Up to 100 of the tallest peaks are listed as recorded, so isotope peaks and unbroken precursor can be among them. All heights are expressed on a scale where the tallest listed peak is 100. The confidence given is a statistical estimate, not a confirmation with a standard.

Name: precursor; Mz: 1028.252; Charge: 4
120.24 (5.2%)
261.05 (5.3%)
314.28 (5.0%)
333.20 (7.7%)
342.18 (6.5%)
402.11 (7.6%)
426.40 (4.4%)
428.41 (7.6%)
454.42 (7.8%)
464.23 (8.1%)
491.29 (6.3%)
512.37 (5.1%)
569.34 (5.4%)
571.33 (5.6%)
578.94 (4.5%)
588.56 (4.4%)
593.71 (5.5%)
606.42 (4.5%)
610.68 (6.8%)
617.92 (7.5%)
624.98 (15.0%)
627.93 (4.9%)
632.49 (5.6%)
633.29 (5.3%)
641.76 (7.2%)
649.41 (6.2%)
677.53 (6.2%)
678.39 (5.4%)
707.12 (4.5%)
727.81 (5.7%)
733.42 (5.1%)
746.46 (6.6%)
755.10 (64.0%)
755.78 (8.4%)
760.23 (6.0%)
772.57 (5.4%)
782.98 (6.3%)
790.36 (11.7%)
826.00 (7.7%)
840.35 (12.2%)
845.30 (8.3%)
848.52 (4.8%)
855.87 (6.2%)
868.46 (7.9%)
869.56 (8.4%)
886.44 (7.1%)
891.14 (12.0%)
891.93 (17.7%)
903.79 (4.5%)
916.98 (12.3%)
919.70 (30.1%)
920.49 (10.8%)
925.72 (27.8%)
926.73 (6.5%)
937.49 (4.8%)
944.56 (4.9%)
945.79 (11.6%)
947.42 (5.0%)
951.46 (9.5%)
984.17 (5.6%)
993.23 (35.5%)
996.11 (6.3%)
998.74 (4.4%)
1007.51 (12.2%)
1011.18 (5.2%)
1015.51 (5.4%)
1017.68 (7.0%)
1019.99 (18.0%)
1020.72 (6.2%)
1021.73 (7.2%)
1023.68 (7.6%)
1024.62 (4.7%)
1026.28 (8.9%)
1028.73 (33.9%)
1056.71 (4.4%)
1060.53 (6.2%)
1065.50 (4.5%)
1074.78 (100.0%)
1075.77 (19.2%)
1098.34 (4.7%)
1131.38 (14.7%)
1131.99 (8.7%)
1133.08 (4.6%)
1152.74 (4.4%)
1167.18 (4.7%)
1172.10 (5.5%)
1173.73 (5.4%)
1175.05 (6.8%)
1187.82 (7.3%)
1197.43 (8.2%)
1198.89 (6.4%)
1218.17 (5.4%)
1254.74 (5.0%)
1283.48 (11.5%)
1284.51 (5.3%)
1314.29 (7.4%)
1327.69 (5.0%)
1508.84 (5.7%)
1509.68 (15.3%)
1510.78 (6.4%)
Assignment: FGGGATWLGGTYDPELNLIYFGTGNPGPWNSALRPGDNK
Probability: 0.90
Modified residues: none
Molecular formula: C188H269N49O56
Calculated monoisotopic mass: 4108.9708 Da
Bonds covered: 13 of 38
Observed mass: 4108.979 Da
Annotation:
261.05  y2
491.29  b6
755.10  y14 2+
790.36  b8
840.35  y16 2+
886.44  b10-H2O
891.14  y17 2+
919.70  y18 2+
925.72  b18 2+
993.23  y19 2+
1074.78  y20 2+
1131.38  y21 2+
1187.82  y22 2+
1283.48  b13
1284.51  b13 M+1
1508.84  y14
1509.68  b15
1510.78  b15 M+1

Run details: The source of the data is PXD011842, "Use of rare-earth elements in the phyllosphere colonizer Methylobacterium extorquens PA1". The material is from Methylorubrum extorquens PA1. Proteins were cut into peptides with trypsin. Measured on Orbitrap Fusion (HCD). Fragment m/z values are accurate only to about 0.5.